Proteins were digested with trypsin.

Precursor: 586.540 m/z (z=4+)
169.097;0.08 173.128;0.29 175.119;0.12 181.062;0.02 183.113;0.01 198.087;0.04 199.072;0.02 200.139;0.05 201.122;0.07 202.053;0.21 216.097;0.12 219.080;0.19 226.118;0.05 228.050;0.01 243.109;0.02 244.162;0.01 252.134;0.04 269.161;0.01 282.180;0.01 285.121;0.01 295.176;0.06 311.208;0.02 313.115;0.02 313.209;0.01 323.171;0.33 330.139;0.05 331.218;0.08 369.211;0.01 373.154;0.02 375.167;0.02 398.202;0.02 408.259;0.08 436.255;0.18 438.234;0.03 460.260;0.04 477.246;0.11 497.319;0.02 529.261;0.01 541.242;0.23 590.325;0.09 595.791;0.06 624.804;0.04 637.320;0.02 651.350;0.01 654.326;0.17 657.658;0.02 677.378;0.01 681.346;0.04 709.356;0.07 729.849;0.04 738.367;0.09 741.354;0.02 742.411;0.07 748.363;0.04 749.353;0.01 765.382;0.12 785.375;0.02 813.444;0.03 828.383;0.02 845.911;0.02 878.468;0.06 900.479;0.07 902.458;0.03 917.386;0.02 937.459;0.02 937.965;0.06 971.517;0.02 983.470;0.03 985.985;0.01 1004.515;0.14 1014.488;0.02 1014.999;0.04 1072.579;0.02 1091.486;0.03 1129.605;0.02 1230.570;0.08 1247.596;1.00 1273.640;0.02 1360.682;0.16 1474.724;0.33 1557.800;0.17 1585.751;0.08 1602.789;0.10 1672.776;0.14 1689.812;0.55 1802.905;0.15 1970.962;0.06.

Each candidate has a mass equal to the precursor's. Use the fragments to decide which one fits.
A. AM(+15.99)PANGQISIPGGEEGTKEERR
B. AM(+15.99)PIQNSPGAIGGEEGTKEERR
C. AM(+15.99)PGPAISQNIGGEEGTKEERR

C
Matched ions (b and y): 8 for A, 11 for B and 22 for C.

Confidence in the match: near certain
Fragment matches: int(PA) = 169.097, int(IS-CO) = 173.128, y1 = 175.119, int(IS-H2O) = 183.113, int(SQ-H2O) = 198.087, int(IS) = 201.122, int(SQ) = 216.097, b2 = 219.080, int(GPA) = 226.118, int(QN) = 243.109, b3-CH4SO = 252.134, int(PAI) = 282.180, y2-H2O = 313.209, int(PGPA) = 323.171, int(SQN) = 330.139, y2 = 331.218, int(PAIS) = 369.211, b4 = 373.154, int(PGPAI) = 436.255, y7 2+ = 438.234, y3 = 460.260, b6-CH4SO = 477.246, b6 = 541.242, b7-CH4SO = 590.325, y10 2+ = 595.791, b7 = 654.326, y18 3+ = 657.658, b8 = 741.354, y17 2+ = 937.459, b10 = 983.470, y18 2+ = 985.985, y8 = 1004.515, y11-NH3 = 1230.570, y11 = 1247.596, y12 = 1360.682, y13 = 1474.724, y14-NH3 = 1585.751, y14 = 1602.789, y15-NH3 = 1672.776, y15 = 1689.812, y16 = 1802.905, y18 = 1970.962